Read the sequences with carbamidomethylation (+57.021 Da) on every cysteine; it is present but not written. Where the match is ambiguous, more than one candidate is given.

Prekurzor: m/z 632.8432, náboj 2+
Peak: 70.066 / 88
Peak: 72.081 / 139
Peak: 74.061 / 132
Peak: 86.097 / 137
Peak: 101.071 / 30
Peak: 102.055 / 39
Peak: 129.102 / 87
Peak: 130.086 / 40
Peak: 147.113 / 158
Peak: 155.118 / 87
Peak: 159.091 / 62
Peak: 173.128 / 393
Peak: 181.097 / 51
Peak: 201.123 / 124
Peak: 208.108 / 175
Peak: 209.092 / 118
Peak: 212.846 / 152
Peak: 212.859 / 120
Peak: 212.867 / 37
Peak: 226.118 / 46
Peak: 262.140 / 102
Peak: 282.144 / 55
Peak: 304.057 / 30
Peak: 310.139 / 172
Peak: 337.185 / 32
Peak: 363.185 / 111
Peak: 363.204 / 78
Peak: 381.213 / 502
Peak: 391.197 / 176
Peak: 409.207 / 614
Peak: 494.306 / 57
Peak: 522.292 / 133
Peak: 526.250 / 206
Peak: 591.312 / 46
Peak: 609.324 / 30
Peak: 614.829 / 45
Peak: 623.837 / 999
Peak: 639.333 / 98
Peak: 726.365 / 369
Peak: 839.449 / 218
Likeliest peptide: QPTVLSIYTDK
Confidence: confident
Mods: none | Calculated mass: 1263.6711 Da | Precursor error: +0.6 ppm | Explained intensity: 75% | Backbone bonds with an ion: 8 of 10 | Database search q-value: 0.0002 | Organism: Cryptococcus neoformans | Observed mass: 1263.672 Da | Residues whose order the peaks leave open: Q1-P2, T3-V4
Labelled peaks:
Peak: 70.066 / 88 immonium P
Peak: 72.081 / 139 immonium V
Peak: 74.061 / 132 immonium T
Peak: 86.097 / 137 immonium L/I
Peak: 101.071 / 30 a1
Peak: 102.055 / 39 none
Peak: 129.102 / 87 y1-H2O
Peak: 130.086 / 40 y1-NH3
Peak: 147.113 / 158 y1
Peak: 155.118 / 87 none
Peak: 159.091 / 62 none
Peak: 173.128 / 393 internal TV-CO
Peak: 181.097 / 51 none
Peak: 201.123 / 124 internal TV
Peak: 208.108 / 175 b2-H2O
Peak: 209.092 / 118 b2-NH3
Peak: 212.846 / 152 none
Peak: 212.859 / 120 none
Peak: 212.867 / 37 none
Peak: 226.118 / 46 b2
Peak: 262.140 / 102 y2
Peak: 282.144 / 55 none
Peak: 304.057 / 30 none
Peak: 310.139 / 172 b3-NH3
Peak: 337.185 / 32 none
Peak: 363.185 / 111 y3
Peak: 363.204 / 78 none
Peak: 381.213 / 502 none
Peak: 391.197 / 176 none
Peak: 409.207 / 614 b4-NH3
Peak: 494.306 / 57 none
Peak: 522.292 / 133 b5-NH3
Peak: 526.250 / 206 y4
Peak: 591.312 / 46 none
Peak: 609.324 / 30 b6-NH3
Peak: 614.829 / 45 none
Peak: 623.837 / 999 prec-H2O^2
Peak: 639.333 / 98 y5
Peak: 726.365 / 369 y6
Peak: 839.449 / 218 y7

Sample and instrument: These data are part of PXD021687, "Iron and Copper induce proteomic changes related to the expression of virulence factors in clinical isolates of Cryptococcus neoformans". The sample was sourced from Cryptococcus neoformans VNI. Experimental condition: strain: clinical isolate 2807 (VNI); material: cytoplasmic protein extract of yeast cells; medium: minimal medium. enzyme=trypsin. The experiment used Q Exactive HF as its mass spectrometer.